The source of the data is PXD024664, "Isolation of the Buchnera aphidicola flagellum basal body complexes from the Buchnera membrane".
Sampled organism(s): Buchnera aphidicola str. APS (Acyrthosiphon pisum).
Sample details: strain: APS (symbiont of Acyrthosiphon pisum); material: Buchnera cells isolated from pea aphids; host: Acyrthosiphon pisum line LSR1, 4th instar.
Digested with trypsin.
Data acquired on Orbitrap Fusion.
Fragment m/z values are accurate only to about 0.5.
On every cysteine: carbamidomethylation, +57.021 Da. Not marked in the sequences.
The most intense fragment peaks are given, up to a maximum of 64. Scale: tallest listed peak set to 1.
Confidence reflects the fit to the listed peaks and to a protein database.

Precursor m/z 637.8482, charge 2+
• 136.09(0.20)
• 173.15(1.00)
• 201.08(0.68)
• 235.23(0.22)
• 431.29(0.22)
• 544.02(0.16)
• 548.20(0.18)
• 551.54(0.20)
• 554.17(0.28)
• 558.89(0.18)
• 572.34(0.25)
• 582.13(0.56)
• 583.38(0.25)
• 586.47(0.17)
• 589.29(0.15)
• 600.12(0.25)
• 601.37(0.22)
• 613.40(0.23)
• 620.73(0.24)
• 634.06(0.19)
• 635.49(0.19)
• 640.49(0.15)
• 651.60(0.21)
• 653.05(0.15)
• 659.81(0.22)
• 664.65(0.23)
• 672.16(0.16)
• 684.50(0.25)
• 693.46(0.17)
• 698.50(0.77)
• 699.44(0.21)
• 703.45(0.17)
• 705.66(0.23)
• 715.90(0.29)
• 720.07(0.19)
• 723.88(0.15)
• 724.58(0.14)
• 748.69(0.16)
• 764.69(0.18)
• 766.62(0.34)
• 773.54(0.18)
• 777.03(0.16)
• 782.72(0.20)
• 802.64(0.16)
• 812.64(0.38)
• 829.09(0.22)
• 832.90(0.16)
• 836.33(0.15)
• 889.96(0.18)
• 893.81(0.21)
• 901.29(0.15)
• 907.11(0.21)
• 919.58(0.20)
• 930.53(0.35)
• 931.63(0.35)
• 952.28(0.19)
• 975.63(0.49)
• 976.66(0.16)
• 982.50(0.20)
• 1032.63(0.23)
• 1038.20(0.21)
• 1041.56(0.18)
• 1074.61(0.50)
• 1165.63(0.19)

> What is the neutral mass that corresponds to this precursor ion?
Applying (m/z − 1.00728) × 2 yields 1273.682 Da.

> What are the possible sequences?
TVVYNPGLHFK
Confidence in the match: 99%

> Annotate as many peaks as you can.
431.29 [y3+] | 601.37 [y5+] | 698.50 [y6+] | 812.64 [y7+] | 975.63 [y8+] | 1074.61 [y9+] | 201.08 [b2+] | 173.15 [a2+] | 136.09 [imm(Y)] | 699.44 [y6+ iso1] | 976.66 [y8+ iso1]

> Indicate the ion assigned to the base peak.
At m/z 173.15: a2+, corresponding to the first 2 residues (TV), charge 1+, minus CO.